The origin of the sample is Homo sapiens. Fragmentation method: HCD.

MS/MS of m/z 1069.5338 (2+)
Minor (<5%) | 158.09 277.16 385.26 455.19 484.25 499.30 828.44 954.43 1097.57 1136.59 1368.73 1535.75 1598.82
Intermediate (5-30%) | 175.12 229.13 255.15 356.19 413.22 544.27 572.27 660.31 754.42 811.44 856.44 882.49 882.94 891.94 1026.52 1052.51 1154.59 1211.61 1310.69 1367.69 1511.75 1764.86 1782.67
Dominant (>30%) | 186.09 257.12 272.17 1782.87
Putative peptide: [Carbamyl]-AAAVPSSGSGVGGGGTAGPGTGGLPR
Confidence: 99%
Formula: C87H144N30O33 | Calculated mass: 2137.0512 Da | Share of listed intensity explained: 83% | Cleavages seen: 16 of 25 | Protein: Mitochondrial import receptor subunit TOM70 (TOMM70, O94826) | Neutral mass: 2137.053 Da
What each peak is:
m/z 158.09: a2
m/z 175.12: y1
m/z 186.09: b2
m/z 229.13: a3
m/z 255.15: y2-NH3
m/z 257.12: b3
m/z 272.17: y2
m/z 356.19: b4
m/z 385.26: y3
m/z 499.30: y5
m/z 754.42: y8
m/z 811.44: y9
m/z 882.49: y10
m/z 882.94: y22-H2O++
m/z 891.94: y22++
m/z 1097.57: y13
m/z 1154.59: y14
m/z 1211.61: y15
m/z 1310.69: y16
m/z 1367.69: y17
m/z 1511.75: y19
m/z 1764.86: y22-H2O
m/z 1782.87: y22